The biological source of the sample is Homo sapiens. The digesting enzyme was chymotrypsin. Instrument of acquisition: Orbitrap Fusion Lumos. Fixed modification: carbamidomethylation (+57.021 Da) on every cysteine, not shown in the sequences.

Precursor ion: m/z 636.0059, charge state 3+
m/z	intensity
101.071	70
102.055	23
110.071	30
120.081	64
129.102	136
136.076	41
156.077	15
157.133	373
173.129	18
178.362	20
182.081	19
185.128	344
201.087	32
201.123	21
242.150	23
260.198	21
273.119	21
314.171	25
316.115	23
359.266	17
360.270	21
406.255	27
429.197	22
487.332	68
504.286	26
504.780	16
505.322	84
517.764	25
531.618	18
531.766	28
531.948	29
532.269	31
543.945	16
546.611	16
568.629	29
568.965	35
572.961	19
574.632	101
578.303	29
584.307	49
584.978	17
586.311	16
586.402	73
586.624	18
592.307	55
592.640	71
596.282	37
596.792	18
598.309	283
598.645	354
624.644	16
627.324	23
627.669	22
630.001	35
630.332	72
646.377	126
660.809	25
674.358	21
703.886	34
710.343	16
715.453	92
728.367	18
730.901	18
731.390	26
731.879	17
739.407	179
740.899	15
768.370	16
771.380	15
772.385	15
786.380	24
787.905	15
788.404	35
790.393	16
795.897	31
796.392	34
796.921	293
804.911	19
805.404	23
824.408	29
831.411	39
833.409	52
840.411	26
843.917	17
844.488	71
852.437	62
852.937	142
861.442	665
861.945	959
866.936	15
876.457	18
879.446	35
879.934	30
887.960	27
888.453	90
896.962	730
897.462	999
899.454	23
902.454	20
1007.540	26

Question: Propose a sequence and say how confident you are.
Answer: IAEDADRKYEEVARKL - high, 99%

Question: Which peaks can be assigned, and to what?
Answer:
y_2+	260.198
y_4+	487.332
y_5+	586.402
y_6+	715.453
y_7+	844.488
y_8+	1007.540
y_8++	504.286
y_10++	646.377
y_11++	703.886
y_12++	739.407
y_13++	796.921
y_13+++	531.618
y_14++	861.442
y_14+++	574.632
y_15++	896.962
y_15+++	598.309
b_2+	185.128
b_3+	314.171
b_4+	429.197
b_8+	899.454
b_9++	531.766
b_10++	596.282
b_11++	660.809
b_12++	710.343
b_15++	887.960
y_12-NH3++	730.901
y_13-H2O++	787.905
y_13-NH3++	788.404
y_14-H2O++	852.437
y_14-NH3++	852.937
y_15-NH3++	888.453
b_15-NH3++	879.446
a_2+	157.133
p-H2O+++	630.001
p-NH3+++	630.332
internal AE	201.087
internal AED	316.115
immonium E	102.055
immonium Y	136.076
y_13+++ M+1	531.948
b_9++ M+1	532.269
y_15+++ M+1	598.645
y_14++ M+1	861.945
y_15++ M+1	897.462